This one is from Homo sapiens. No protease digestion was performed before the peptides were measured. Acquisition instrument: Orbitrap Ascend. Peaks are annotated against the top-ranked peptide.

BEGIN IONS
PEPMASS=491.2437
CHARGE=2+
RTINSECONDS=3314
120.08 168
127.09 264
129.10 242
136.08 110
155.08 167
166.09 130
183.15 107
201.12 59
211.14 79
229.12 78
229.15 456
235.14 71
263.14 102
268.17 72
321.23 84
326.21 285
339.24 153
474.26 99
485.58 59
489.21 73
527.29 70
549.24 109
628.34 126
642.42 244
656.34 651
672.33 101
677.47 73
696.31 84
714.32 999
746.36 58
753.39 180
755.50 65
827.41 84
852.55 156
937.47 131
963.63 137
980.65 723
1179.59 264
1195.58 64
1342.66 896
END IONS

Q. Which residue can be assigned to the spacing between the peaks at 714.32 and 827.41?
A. They sit 113.09 apart, and that matches leucine or isoleucine (L/I) (residue mass 113.08).

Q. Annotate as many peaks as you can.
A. y1 +F = 166.09, y4 +GHE = 489.21, y6 +PQ = 714.32, y7 +L = 827.41, b2 +GP = 155.08, b3 +L = 268.17, y6-18 = 696.31, a2 = 127.09, int. PQGHE = 549.24, immonium F = 120.08

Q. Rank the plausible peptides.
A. GPLPQGHEF
Conf.: almost certain, 99%
Likely also present: KPLPLKTAL/2 at m/z 490.83, with b3 = 339.24, y6 = 642.42, b6 = 677.47, y7 = 755.50, y8 = 852.55